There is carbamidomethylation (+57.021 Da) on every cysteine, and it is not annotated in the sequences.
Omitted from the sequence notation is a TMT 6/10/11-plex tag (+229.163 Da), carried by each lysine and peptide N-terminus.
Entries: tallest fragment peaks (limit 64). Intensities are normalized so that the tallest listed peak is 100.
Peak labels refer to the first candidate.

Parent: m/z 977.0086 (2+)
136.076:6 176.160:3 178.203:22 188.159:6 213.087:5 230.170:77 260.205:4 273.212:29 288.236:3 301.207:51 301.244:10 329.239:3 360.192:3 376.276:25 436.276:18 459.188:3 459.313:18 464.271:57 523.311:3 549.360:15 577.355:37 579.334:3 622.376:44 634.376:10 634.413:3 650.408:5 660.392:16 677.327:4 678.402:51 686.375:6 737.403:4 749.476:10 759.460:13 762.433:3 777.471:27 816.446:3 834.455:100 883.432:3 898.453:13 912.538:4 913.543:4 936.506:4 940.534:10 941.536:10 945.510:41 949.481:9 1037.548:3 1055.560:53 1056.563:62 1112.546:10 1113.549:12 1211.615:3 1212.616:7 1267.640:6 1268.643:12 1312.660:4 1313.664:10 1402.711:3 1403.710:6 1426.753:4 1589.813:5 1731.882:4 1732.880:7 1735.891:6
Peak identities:
y1 +K 376.28
y2 +M[Oxidation] 523.31
y3 +Y 686.38
y5 +PD 898.45
b1 +A 301.21
b2 +Y 464.27
b3 +L 577.36
b4 +T 678.40
b5 +V 777.47
b6 +Y 940.53
b7 +D 1055.56
b9 +PD 1267.64
y2-CH4SO 459.31
y3-CH4SO 622.38
y4-CH4SO 737.40
y5-CH4SO 834.46
y6-CH4SO 949.48
y7-CH4SO 1112.55
y8-CH4SO 1211.62
y9-CH4SO 1312.66
b4-H2O 660.39
b5-H2O 759.46
b7-H2O 1037.55
a1 273.21
a2 436.28
a3 549.36
a4 650.41
a5 749.48
a6 912.54
DP internal 213.09
immonium Y 136.08
whole tag 230.17
a6 M+1 913.54
b6 M+1 941.54
b7 M+1 1056.56
y7-CH4SO M+1 1113.55
Top hit: AYLTVYDPDYM[Oxidation]K, almost certain
Elemental formula: C85[13C]8H139N15[15N]2O26S
Monoisotopic mass: 1952.0007 Da
Share of listed intensity explained: 81%
Bond coverage: 10 of 11
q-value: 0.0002
Order not shown by the fragments: P8-D9

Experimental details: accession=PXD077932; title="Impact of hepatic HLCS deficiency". Sample: Mus musculus. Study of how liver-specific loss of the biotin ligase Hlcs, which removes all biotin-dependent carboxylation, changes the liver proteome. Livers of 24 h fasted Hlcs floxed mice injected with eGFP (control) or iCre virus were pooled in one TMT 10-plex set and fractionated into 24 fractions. Conditions of this sample: run type: fraction series; material: liver; genotype: Hlcs floxed; time: 24 h fasted; tmt mix: eGFP-injected control and iCre-injected Hlcs liver knockout; fraction: 6. Protein cleavage by trypsin. Measured on Orbitrap Fusion Lumos (HCD).